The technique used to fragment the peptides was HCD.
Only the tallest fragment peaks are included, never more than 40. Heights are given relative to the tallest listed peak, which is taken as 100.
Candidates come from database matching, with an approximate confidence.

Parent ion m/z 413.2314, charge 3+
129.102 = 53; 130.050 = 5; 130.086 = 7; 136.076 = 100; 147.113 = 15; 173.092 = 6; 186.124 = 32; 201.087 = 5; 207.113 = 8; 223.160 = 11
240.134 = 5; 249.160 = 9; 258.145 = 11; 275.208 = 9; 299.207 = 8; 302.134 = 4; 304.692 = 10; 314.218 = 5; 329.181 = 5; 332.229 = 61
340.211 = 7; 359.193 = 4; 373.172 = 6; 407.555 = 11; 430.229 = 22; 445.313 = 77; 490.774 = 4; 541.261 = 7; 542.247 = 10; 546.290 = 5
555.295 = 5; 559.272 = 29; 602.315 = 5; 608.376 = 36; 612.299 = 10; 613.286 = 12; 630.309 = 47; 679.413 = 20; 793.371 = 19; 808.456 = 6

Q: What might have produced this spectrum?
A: KETAEAYLGKK
Match probability: 99%

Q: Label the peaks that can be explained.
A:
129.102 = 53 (y1-H2O); 130.050 = 5 (?); 130.086 = 7 (y1-NH3); 136.076 = 100 (immonium Y); 147.113 = 15 (y1); 173.092 = 6 (int TA); 186.124 = 32 (int GK); 201.087 = 5 (int AE); 207.113 = 8 (?); 223.160 = 11 (y4++)
240.134 = 5 (b2-H2O); 249.160 = 9 (?); 258.145 = 11 (b2); 275.208 = 9 (y2); 299.207 = 8 (int LGK); 302.134 = 4 (int ETA); 304.692 = 10 (y5++); 314.218 = 5 (y3-H2O); 329.181 = 5 (?); 332.229 = 61 (y3)
340.211 = 7 (y6++); 359.193 = 4 (b3); 373.172 = 6 (int TAEA); 407.555 = 11 (p-NH3+++); 430.229 = 22 (b4); 445.313 = 77 (y4); 490.774 = 4 (y9++); 541.261 = 7 (b5-H2O); 542.247 = 10 (b5-NH3); 546.290 = 5 (b10++)
555.295 = 5 (y10++); 559.272 = 29 (b5); 602.315 = 5 (a6); 608.376 = 36 (y5); 612.299 = 10 (b6-H2O); 613.286 = 12 (b6-NH3); 630.309 = 47 (b6); 679.413 = 20 (y6); 793.371 = 19 (b7); 808.456 = 6 (y7)

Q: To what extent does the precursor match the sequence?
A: The deviation from the calculated m/z of 413.2311 is +0.8 ppm.

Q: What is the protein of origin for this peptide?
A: Endoplasmic reticulum chaperone BiP (HSPA5, P11021), residues 154 to 164.

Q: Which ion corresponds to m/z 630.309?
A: mz=630.309; ion=b6; description=the first 6 residues (KETAEA), charge 1+

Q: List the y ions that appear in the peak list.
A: y1, y2, y3, y4, y5, y6, y7, y9 and y10.